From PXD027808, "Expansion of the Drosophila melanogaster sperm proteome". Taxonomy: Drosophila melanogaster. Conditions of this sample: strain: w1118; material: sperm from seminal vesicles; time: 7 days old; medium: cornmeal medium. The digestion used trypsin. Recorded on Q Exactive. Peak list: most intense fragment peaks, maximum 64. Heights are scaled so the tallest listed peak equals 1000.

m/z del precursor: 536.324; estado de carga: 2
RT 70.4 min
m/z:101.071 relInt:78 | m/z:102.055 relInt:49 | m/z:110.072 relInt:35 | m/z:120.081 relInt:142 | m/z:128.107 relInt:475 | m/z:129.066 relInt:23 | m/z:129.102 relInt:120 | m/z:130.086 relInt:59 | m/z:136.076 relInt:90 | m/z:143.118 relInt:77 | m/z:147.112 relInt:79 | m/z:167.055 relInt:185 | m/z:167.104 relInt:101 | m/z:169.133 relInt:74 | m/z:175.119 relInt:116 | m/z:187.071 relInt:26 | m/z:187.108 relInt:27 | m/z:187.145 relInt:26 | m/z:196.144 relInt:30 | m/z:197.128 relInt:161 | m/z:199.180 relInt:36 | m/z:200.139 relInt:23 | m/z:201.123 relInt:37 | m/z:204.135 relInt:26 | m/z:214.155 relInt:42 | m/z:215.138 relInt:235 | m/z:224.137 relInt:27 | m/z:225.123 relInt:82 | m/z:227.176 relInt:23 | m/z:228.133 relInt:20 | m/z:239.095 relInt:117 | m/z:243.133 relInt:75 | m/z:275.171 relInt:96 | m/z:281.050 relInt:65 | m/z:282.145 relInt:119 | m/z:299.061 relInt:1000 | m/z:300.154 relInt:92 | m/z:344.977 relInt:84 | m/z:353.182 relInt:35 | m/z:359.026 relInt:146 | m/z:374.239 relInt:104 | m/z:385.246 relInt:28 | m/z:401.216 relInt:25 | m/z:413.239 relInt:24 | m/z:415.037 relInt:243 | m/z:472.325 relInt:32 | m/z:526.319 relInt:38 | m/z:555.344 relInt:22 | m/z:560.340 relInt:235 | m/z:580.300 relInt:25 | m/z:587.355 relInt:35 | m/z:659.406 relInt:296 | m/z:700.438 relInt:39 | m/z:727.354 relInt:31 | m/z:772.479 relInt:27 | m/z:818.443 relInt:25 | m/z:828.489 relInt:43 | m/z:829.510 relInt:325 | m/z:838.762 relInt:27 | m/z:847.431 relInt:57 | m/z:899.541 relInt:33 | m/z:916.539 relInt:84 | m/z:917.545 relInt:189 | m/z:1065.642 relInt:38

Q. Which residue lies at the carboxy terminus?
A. Lysine, K.

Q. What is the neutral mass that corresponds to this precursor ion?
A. M = (m/z − 1.00728) × 2 = 1070.633 Da.

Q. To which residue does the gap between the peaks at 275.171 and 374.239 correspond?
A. The interval measures 99.068 and matches valine (V), residue mass 99.068.

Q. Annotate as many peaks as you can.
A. 128.107 [a1], 129.102 [y1-H2O], 130.086 [y1-NH3], 147.112 [y1], 200.139 [y2-H2O], 201.123 [y2-NH3], 215.138 [a2], 225.123 [b2-H2O], 228.133 [internal VGA], 243.133 [b2], 275.171 [y3], 282.145 [b3-H2O], 300.154 [b3], 374.239 [y4], 385.246 [a4], 413.239 [b4], 560.340 [y6], 659.406 [y7], 829.510 [y9], 916.539 [y10]

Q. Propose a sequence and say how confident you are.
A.
#1 [+42.0106]-LSGLVSVVGAK 85%

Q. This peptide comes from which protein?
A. Uncharacterized protein, isoform B (Dmel\CG15824, Q9VPV1), residues 875 to 885.

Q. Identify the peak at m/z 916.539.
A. You are looking at y10 at m/z 916.539, which corresponds to the last 10 residues (SGLVSVVGAK), charge 1+.

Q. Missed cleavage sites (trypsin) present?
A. No, none.